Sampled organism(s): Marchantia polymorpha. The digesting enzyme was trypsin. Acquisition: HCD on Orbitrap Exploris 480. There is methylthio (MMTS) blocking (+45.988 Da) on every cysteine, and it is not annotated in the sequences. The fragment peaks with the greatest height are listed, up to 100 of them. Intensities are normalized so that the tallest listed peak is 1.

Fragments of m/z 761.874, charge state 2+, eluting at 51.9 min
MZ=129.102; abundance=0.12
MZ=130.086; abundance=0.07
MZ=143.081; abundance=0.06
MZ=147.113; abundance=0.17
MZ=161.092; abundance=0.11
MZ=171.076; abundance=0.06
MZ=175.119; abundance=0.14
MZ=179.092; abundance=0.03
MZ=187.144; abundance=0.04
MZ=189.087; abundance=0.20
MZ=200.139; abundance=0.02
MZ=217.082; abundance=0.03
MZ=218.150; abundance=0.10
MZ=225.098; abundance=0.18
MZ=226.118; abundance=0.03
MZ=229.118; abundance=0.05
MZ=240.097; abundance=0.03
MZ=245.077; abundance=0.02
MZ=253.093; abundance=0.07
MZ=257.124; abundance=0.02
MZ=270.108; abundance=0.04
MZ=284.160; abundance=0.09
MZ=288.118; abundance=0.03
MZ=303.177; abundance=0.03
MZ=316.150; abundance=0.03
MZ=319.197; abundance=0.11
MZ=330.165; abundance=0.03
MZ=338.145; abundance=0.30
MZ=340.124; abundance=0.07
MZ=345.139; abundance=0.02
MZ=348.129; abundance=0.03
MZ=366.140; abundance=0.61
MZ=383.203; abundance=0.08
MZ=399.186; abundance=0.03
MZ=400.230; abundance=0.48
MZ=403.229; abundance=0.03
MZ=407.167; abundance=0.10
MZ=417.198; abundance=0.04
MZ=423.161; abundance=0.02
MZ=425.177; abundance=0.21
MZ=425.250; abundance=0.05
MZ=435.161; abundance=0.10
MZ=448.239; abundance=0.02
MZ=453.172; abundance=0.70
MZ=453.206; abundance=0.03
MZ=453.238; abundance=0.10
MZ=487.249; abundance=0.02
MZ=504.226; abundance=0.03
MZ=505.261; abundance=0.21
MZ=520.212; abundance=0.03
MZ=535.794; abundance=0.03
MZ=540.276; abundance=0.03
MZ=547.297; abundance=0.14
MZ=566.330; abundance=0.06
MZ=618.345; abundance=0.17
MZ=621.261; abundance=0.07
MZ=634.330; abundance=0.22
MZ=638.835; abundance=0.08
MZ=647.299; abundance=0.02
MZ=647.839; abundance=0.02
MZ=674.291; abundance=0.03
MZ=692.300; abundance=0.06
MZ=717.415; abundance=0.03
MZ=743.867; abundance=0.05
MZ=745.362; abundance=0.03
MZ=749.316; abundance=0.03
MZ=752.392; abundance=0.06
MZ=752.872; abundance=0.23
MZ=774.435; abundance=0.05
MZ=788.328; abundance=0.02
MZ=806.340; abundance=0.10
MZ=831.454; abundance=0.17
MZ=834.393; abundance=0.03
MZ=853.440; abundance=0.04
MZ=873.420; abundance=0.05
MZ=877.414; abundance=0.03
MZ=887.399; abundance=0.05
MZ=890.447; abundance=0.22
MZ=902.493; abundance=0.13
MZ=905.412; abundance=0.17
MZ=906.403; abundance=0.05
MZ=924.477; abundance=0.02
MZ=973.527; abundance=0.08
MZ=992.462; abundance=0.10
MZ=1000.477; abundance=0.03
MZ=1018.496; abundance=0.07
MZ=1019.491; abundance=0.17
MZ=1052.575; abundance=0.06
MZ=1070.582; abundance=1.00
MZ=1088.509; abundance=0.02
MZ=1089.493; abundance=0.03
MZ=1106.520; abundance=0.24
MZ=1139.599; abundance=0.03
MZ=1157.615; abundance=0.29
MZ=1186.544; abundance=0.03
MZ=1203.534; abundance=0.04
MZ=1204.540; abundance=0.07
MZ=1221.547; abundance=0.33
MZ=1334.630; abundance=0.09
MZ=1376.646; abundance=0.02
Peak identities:
* 129.102 = y1-H2O
* 130.086 = y1-NH3
* 143.081 = int(AA)
* 147.113 = y1
* 200.139 = y2-H2O
* 218.150 = y2
* 225.098 = int(HS)
* 253.093 = int(DH)
* 257.124 = int(AAGG)
* 270.108 = int(GET-H2O)
* 288.118 = int(GET)
* 319.197 = y3
* 338.145 = a3
* 340.124 = int(DHS)
* 348.129 = b3-H2O
* 366.140 = b3
* 425.177 = a4
* 435.161 = b4-H2O
* 448.239 = y4
* 453.172 = b4
* 453.206 = b10++
* 487.249 = y5-H2O
* 505.261 = y5
* 535.794 = y12++
* 618.345 = y6
* 621.261 = b6
* 638.835 = y14-H2O++
* 647.839 = y14++
* 674.291 = b7-H2O
* 692.300 = b7
* 717.415 = y7
* 749.316 = b8
* 752.872 = p-H2O++
* 774.435 = y8
* 788.328 = b9-H2O
* 806.340 = b9
* 831.454 = y9
* 877.414 = a10
* 887.399 = b10-H2O
* 902.493 = y10
* 905.412 = b10
* 973.527 = y11
* 1000.477 = b11-H2O
* 1018.496 = b11
* 1052.575 = y12-H2O
* 1070.582 = y12
* 1139.599 = y13-H2O
* 1157.615 = y13
* 1186.544 = b13-H2O
* 1376.646 = b15
Sequence: (ac)-ADHSPAAGGVIGETAK
Posterior probability: 99%
Intensity explained: 61%; Bond coverage: 14 of 15; Protein's organism: Marchantia polymorpha; Observed mass: 1521.733 Da; Residues whose order the peaks leave open: A1-D2
Likely also present: STLDSEQQSFPQR/2 at m/z 761.86, with y1 175.119, b2 189.087, y2 303.177, y3 400.230, b4 417.198, b5 504.226, y4 547.297, y5 634.330, y7 890.447, y8 1019.491, y9 1106.520, y10 1221.547, y11 1334.630